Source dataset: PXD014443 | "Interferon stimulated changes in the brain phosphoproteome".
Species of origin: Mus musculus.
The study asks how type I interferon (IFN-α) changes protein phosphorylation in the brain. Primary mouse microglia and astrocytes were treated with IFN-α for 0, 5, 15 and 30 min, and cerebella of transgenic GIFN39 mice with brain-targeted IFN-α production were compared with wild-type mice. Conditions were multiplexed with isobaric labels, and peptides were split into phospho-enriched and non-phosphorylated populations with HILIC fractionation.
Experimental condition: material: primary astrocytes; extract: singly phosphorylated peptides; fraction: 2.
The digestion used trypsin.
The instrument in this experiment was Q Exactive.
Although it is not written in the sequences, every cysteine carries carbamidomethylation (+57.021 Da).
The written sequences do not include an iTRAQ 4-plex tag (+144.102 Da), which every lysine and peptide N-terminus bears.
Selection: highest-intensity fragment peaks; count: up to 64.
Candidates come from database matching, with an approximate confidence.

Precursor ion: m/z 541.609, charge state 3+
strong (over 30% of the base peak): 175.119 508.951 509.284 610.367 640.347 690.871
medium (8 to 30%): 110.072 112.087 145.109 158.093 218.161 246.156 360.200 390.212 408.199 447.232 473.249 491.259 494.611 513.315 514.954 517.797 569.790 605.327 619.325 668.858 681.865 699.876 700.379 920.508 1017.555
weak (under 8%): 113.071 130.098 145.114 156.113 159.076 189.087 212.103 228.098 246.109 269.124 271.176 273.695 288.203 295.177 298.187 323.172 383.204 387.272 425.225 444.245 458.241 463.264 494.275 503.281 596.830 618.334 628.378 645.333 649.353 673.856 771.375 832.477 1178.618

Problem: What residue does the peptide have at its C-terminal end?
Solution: Arginine (R)

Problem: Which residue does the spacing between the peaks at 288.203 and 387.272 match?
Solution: Between the peaks lies a gap of 99.069, matching valine (V), for which the residue mass is 99.068.

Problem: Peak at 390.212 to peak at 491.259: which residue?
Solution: A residue mass of 101.048, that of threonine (T), matches the observed gap of 101.047.

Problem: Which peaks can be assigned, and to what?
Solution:
- y1 +R, 175.119
- y2 +I, 288.203
- y3 +V, 387.272
- b1 +T, 246.156
- b3 +SG, 390.212
- b4 +T, 491.259
- b6 +PG, 645.333
- b8 2+ +NR, 458.241
- y1-NH3, 158.093
- y2-NH3, 271.176
- y4-NH3 2+, 269.124
- y5-H3PO4, 513.315
- y6-H3PO4, 610.367
- y10-H3PO4 2+, 517.797
- y12-H3PO4 2+, 596.830
- y13-H3PO4 2+, 640.347
- b4-H2O, 473.249
- b11-H3PO4 2+, 569.790
- b12-H3PO4 2+, 619.325
- a1, 218.161
- a4, 463.264
- prec-H3PO4 3+, 508.951
- internal GT, 159.076
- internal SGT-H2O, 228.098
- internal SGT, 246.109
- internal PGNR, 425.225
- imm(R-NH3), 112.087
- intact tag, 145.109
- prec-H3PO4 3+ isotope, 509.284

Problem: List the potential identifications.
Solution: TSGTPGNRPGS[Phospho]VIR - 99%

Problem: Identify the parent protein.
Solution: C-Jun-amino-terminal kinase-interacting protein 4 (Spag9, Q58A65), residues 1178 to 1191.